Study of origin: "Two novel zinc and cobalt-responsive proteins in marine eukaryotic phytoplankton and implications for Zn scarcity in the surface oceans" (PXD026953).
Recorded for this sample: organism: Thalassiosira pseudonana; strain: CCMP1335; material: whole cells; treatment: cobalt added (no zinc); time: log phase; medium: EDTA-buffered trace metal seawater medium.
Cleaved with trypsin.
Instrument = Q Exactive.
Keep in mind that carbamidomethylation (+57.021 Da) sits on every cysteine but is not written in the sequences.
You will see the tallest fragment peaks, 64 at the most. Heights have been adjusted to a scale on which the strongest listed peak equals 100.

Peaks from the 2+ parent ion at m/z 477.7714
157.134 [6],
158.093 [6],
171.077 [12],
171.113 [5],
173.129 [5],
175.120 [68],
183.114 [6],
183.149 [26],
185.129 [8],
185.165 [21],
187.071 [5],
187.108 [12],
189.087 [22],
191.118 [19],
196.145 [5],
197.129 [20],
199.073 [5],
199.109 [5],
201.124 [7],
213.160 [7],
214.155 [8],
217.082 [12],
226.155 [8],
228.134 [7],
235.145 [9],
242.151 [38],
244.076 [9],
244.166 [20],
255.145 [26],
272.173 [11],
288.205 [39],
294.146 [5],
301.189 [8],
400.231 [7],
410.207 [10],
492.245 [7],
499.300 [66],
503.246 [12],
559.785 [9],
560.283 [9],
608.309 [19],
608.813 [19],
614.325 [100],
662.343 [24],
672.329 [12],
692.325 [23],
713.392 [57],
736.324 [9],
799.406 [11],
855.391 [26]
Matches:
1) AGLVDVQPR: near certain
Mass error: -1.2 ppm; Bonds covered: 6 of 8; Protein: glutamine--tRNA ligase (THAPSDRAFT_260900, B8BQK8); Position in protein: 232-240; Order not shown by the fragments: A1-L3
Fragment matches: 158.093 y1-NH3, 171.113 GL internal, 175.120 y1, 185.165 LV-CO internal, 213.160 LV internal, 214.155 a3, 228.134 VQ internal, 242.151 b3, 255.145 y2-NH3, 272.173 y2, 400.231 y3, 499.300 y4, 614.325 y5, 713.392 y6